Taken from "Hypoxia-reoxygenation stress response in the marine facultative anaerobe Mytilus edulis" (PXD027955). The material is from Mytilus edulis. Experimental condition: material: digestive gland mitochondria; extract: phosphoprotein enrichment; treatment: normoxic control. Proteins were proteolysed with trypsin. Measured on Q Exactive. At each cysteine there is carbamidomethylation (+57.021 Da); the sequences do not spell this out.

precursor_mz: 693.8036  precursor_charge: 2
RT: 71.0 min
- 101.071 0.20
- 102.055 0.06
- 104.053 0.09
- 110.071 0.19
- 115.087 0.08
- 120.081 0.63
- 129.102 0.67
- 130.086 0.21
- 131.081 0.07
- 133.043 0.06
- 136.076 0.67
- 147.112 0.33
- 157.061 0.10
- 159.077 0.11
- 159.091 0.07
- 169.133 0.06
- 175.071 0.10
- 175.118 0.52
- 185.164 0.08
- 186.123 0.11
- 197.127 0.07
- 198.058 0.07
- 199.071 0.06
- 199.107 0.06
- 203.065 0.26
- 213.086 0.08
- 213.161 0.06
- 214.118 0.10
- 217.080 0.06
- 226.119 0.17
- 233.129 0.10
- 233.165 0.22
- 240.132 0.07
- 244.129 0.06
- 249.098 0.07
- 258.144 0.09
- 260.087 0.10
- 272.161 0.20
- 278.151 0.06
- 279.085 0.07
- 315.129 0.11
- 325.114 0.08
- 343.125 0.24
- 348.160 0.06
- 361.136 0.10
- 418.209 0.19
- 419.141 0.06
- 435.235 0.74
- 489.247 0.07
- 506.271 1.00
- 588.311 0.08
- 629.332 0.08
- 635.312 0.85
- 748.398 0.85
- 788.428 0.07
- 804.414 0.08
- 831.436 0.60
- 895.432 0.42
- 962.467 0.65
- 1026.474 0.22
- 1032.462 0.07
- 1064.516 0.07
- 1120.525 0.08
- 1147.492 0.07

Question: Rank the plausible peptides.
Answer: SDGTMM[Oxidation]LEAPYR, confident

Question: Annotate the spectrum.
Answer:
102.055 imm(E)
104.053 imm(M)
131.081 internal GT-CO
136.076 imm(Y)
159.077 internal GT
175.071 a2
175.118 y1
203.065 b2
260.087 b3
279.085 internal MM[Oxidation]
343.125 b4-H2O
361.136 b4
418.209 y3-NH3
435.235 y3
489.247 y4-NH3
506.271 y4
635.312 y5
748.398 y6
831.436 y7-CH4SO
895.432 y7
1026.474 y8

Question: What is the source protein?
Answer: SHSP domain-containing protein (MEDL_17810, A0A8S3R846), residues 120 to 131; number of other genes with the same peptide: 2.

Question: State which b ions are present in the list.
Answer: b2, b3 and b4.

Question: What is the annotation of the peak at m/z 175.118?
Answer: m/z 175.118 is identified as y1, representing the last residue (R), charge 1+.